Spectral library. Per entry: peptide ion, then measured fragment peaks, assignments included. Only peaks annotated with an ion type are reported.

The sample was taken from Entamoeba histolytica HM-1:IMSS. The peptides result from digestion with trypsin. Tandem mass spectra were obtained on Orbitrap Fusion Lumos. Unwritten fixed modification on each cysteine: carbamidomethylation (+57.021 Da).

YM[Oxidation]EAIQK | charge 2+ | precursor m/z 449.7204
(101.071,1367) immonium Q;
(102.055,1782) immonium E;
(129.102,5112) y1-H2O;
(130.086,2228) y1-NH3;
(136.076,9999) immonium Y;
(147.113,2805) y1;
(257.161,858) y2-H2O;
(258.145,1816) y2-NH3;
(275.171,904) y2;
(311.106,1257) b2;
(314.170,662) internal EAI;
(511.186,1106) b4;
(588.335,3049) y5;
(671.370,1164) y6-CH4SO;
(735.369,1348) y6
ID confidence: 99%